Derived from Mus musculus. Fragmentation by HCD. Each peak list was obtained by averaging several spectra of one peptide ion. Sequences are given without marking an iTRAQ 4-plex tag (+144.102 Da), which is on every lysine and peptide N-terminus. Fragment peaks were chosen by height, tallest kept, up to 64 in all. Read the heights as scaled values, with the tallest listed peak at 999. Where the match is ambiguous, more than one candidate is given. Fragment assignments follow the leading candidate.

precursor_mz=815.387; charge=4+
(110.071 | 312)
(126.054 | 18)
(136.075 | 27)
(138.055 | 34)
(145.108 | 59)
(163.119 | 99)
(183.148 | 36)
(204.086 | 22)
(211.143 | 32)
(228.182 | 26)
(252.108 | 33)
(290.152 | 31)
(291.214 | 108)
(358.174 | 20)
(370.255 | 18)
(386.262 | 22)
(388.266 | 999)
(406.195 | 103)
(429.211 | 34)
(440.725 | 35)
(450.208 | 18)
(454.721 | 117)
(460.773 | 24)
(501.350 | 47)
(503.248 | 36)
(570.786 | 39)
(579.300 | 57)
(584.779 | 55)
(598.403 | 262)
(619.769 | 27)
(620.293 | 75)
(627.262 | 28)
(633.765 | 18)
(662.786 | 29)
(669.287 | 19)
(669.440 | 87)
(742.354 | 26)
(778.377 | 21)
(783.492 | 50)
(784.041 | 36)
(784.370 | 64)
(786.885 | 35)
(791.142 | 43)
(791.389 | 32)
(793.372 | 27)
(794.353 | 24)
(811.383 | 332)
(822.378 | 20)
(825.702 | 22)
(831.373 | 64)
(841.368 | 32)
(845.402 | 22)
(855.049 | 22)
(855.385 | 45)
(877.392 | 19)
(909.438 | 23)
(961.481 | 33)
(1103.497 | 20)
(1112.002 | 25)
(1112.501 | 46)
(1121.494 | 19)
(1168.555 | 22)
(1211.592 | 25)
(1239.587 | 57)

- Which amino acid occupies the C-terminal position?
  Lysine, K.

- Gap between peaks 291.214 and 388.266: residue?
  The gap amounts to 97.052; the matching residue is proline (P) at residue mass 97.053.

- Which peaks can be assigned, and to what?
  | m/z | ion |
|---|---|
| 110.071 | imm H |
| 136.075 | imm Y |
| 145.108 | tag ion |
| 183.148 | internal PL-CO |
| 211.143 | internal PL |
| 252.108 | internal HN |
| 290.152 | b3++ |
| 291.214 | y1 |
| 358.174 | internal PPY |
| 370.255 | y2-H2O |
| 388.266 | y2 |
| 406.195 | b5-H3PO4++ |
| 429.211 | internal PPYA |
| 450.208 | internal PSHQ |
| 454.721 | b6-H3PO4++ |
| 460.773 | y7++ |
| 501.350 | y3 |
| 503.248 | b7-H3PO4++ |
| 579.300 | b3 |
| 584.779 | b8-H3PO4++ |
| 598.403 | y4 |
| 620.293 | b9-H3PO4++ |
| 633.765 | b8++ |
| 669.287 | b9++ |
| 669.440 | y5 |
| 742.354 | b4 |
| 811.383 | b5-H3PO4 |
| 961.481 | y16++ |
| 1168.555 | b8-H3PO4 |
| 1239.587 | b9-H3PO4 |

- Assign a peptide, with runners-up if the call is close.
  YRDYS[Phospho]PPYAPSHQQYSSSHNAPLPK, probability 0.99

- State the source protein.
  Zinc finger CCCH domain-containing protein 4 (Zc3h4, Q6ZPZ3), residues 155 to 179.